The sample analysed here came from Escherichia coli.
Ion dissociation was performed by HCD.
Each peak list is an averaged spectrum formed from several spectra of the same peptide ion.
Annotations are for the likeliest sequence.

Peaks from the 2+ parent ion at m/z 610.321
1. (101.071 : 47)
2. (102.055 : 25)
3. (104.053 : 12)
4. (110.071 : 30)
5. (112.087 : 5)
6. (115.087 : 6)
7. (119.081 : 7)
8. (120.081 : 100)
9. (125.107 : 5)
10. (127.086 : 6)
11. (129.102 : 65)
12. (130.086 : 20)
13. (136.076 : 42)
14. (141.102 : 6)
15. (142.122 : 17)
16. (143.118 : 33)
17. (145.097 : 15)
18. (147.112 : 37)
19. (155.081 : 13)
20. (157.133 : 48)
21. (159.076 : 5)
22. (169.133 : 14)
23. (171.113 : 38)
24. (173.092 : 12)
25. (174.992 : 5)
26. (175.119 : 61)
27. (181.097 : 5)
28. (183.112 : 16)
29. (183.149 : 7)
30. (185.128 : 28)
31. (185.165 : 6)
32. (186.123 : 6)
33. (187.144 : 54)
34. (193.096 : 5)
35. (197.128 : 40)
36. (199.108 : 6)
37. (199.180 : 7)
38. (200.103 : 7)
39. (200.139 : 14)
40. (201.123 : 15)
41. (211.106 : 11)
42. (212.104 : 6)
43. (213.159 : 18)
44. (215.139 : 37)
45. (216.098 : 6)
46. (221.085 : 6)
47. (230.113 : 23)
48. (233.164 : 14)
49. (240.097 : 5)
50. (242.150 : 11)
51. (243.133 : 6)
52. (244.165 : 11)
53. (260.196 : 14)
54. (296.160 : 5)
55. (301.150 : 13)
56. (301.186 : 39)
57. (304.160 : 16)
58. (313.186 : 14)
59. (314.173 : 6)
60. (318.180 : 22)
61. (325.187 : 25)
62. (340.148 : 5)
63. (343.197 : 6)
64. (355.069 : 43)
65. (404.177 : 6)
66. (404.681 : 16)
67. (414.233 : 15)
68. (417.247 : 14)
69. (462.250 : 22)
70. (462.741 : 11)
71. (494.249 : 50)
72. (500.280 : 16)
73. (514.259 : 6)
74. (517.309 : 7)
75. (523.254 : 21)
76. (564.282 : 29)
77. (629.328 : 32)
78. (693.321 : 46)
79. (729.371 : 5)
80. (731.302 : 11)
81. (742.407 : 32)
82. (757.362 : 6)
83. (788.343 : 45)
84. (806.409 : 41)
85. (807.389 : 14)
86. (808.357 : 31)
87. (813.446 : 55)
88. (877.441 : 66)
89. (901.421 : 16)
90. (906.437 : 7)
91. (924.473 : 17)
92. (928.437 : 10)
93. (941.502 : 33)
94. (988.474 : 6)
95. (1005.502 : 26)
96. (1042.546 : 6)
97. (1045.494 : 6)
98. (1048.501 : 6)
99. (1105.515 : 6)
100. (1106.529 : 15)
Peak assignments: 175.119 is y1+ +R; 304.160 is y2+ +E; 417.247 is y3+ +L; 564.282 is y4+ +M[Oxidation]; 693.321 is y5+ +E; 806.409 is y6+ +L; 877.441 is y7+ +A; 1005.502 is y8+ +Q; 215.139 is b2+ +LT; 343.197 is b3+ +Q; 414.233 is b4+ +A; 500.280 is y4-CH4SO+; 629.328 is y5-CH4SO+; 742.407 is y6-CH4SO+; 813.446 is y7-CH4SO+; 941.502 is y8-CH4SO+; 988.474 is y8-NH3+; 494.249 is y8-H2O++; 1042.546 is y9-CH4SO+; 197.128 is b2-H2O+; 325.187 is b3-H2O+; 187.144 is a2+; 296.160 is internal ALE-H2O; 301.150 is internal TQA; 313.186 is internal QAL; 314.173 is internal ALE; 101.071 is imm. Q; 102.055 is imm. E; 104.053 is imm. M; 112.087 is imm. R-NH3
Candidates, best first:
- LTQALEM[Oxidation]LER	0.99
Modified residues: oxidation on M7 | Elemental formula: C51H90N14O18S | Matched intensity: 42% | Cleavages seen: 8 of 9 | Organism: Escherichia coli | Order not shown by the fragments: L1-T2